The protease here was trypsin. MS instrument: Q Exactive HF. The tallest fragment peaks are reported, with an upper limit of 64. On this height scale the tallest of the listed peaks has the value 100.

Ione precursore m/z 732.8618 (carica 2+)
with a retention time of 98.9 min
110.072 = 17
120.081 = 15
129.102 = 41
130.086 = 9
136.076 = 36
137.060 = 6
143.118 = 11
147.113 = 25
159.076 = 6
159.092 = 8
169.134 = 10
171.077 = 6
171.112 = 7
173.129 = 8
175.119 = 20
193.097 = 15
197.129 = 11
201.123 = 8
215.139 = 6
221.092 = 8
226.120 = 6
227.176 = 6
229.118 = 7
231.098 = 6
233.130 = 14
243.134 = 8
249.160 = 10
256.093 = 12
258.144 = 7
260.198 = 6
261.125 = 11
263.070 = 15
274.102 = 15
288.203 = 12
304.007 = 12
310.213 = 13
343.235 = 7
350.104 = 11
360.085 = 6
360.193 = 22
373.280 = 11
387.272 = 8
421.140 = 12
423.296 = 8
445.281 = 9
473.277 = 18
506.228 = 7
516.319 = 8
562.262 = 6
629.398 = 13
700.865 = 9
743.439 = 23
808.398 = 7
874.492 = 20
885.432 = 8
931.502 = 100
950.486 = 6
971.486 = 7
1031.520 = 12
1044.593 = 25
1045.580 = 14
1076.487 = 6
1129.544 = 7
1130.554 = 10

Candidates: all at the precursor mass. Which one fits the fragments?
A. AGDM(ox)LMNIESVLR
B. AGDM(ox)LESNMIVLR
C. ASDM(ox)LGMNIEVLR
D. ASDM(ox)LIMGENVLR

Chosen: C (ASDM(ox)LGMNIEVLR). The number of matched b and y ions is 3 for A, 3 for B, 12 for C and 8 for D.

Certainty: almost certain
Peak labels:
159.076	b2
175.119	y1
256.093	b3-H2O
274.102	b3
288.203	y2
350.104	internal SDM(ox)
387.272	y3
421.140	b4
516.319	y4
629.398	y5
700.865	p-CH4SO^2
743.439	y6
874.492	y7
931.502	y8
1044.593	y9